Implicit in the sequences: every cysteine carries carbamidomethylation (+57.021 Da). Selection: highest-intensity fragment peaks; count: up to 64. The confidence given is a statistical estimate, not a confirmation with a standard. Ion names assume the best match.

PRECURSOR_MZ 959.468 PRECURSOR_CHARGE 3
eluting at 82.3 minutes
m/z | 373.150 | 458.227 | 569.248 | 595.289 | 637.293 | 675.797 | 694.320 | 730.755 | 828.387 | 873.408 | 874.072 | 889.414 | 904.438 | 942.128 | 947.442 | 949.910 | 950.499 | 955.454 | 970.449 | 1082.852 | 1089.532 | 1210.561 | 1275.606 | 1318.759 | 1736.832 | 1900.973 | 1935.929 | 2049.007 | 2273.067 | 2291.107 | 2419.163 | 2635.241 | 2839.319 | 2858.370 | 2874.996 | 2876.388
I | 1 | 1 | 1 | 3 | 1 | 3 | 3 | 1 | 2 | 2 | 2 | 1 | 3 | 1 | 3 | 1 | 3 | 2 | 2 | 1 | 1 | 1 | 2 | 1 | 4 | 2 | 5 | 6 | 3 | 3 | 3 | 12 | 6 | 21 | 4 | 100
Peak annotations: {"1736.83": "y16", "904.44": "y17^2+", "1935.93": "y18", "2049.01": "y19", "2291.11": "y21", "2419.16": "y22", "2635.24": "y24", "458.23": "b4", "828.39": "b7", "2273.07": "b21", "2876.39": "p"}
Leading candidate: LQSEQNQLQAELSQFAAEAADRDSAR
Reliability: 90%
Modified residues: none
Formula: C118H190N38O46
Share of listed intensity explained: 67%
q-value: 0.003
From protein: Holin (A0A6M4B9V0)
Residues: 83-108
Order not fixed by the main ion series: L1-Q2, S3-E4, N6-Q7, E11-D21, R22-R26

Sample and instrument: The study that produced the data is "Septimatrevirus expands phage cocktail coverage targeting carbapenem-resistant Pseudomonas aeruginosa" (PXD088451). Septimatrevirus and Pbunavirus phages were isolated and characterized for host range against carbapenem-resistant Pseudomonas aeruginosa, cytotoxicity and cocktail stability. Proteomics was used to characterize a purified phage preparation (virion proteins); a single run is deposited. Proteins were proteolysed with trypsin. Analysis was carried out on timsTOF HT.